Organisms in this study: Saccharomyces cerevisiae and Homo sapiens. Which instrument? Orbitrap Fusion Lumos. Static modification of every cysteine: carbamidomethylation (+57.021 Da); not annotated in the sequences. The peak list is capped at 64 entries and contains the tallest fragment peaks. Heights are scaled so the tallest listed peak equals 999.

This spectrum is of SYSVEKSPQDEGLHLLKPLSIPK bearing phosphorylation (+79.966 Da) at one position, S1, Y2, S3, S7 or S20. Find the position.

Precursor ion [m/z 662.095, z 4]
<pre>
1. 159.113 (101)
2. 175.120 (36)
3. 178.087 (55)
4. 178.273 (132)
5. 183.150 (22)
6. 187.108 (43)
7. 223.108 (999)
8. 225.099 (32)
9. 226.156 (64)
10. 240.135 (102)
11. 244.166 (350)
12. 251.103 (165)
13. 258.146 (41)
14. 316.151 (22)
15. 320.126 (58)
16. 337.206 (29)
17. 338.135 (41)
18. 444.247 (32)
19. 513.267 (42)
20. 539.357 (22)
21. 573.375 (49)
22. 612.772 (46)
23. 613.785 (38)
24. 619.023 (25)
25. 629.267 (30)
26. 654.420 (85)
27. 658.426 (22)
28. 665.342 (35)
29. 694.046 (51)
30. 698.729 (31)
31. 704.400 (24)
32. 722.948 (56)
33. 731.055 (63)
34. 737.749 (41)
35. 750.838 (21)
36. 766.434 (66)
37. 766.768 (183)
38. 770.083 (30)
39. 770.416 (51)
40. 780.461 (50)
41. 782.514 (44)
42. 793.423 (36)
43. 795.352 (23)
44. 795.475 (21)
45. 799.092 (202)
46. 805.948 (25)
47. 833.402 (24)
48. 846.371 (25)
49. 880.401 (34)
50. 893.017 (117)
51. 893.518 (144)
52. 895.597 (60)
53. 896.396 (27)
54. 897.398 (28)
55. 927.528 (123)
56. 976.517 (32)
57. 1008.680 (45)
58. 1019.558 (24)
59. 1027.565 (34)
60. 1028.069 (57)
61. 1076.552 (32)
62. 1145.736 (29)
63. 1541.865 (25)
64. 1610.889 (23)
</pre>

For b3 at 338.135, y18^3 at 694.046 and y17^2 at 976.517, S7 gives a match and placement on S3 gives none. Checked against b2 at 251.103, y18^3 at 694.046 and y21^3 at 799.092: S7 fits, no fit for Y2. S7 fits b2 at 251.103, y18^3 at 694.046 and y21^3 at 799.092; the alternative, S1, fails to. site: S7 | peptide: SYSVEKS[Phospho]PQDEGLHLLKPLSIPK.

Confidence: 0.99
Fragment annotation:
244.17	y2 +PK
654.42	y6
782.51	y7 +K
895.60	y8 +L
1008.68	y9 +L
1145.74	y10 +H
573.38	y10^2
658.43	y12^2 +GL
722.95	y13^2 +E
780.46	y14^2 +D
893.02	y16^2 +PQ
976.52	y17^2 +S[Phospho]
694.05	y18^3 +K
770.08	y20^3 +VE
799.09	y21^3 +S
251.10	b2 +SY
338.14	b3 +S
226.16	y2-18
539.36	y5-18
927.53	y17-98^2
320.13	b3-18
223.11	a2
159.11	int. SV-28
187.11	int. SV
240.14	int. EK-18
258.15	int. EK
316.15	int. SVE
444.25	int. SVEK
770.42	y20^3+i
893.52	y16^2+i